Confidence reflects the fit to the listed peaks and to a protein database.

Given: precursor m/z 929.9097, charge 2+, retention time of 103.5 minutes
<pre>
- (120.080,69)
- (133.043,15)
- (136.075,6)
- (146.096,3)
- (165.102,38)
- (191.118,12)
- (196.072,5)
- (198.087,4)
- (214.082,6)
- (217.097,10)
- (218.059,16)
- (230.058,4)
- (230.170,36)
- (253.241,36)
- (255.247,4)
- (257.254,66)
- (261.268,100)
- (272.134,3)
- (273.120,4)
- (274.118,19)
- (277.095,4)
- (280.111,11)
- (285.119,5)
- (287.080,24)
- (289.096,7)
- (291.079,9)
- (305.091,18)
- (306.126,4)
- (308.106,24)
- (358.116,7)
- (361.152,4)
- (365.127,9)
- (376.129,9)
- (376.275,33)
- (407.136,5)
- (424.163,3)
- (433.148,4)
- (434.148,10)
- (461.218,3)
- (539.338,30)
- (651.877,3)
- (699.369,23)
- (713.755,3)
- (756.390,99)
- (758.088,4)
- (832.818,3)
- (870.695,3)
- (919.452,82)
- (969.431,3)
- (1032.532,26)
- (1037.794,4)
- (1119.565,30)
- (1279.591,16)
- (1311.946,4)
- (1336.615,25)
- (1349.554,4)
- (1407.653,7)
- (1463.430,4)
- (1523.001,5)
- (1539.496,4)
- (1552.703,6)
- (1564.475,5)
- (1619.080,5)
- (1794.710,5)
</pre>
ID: FC(+57.02)GSAGC(+57.02)SLYGC(+57.02)YK(+229.16) (almost certain)
Chemical formula: C77[13C]4H120N19[15N]O24S3 | Calculated monoisotopic mass: 1857.8051 Da | Error: -0.1 ppm | Intensity explained: 60% | Bond coverage: 12 of 13 | Measured neutral mass: 1857.805 Da
Matched peaks:
- 120.080: immonium F
- 133.043: immonium C(cam)
- 136.075: immonium Y
- 218.059: internal-C(+57.02)G
- 230.170: tag ion
- 273.120: internal-GSAG
- 280.111: a2
- 287.080: internal-C(+57.02)GS-H2O
- 289.096: internal-AGC(+57.02)
- 305.091: internal-C(+57.02)GS
- 308.106: b2
- 361.152: internal-C(+57.02)SL
- 365.127: b3
- 376.129: internal-C(+57.02)GSA
- 376.275: y1
- 434.148: b4-H2O
- 539.338: y2
- 699.369: y3
- 756.390: y4
- 919.452: y5
- 1032.532: y6
- 1119.565: y7
- 1279.591: y8
- 1336.615: y9
- 1407.653: y10

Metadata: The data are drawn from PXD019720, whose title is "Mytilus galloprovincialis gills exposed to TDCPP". The sample was obtained from Mytilus galloprovincialis. Conditions of this sample: run type: fraction series; material: gills; mixed conditions: control, solvent control (acetone) and TDCPP 10 µg/L at 7 and 28 days; extract: high pH reversed-phase peptide fraction; fraction: fraction 4. Digest: trypsin. The measurements were made on LTQ Orbitrap Elite.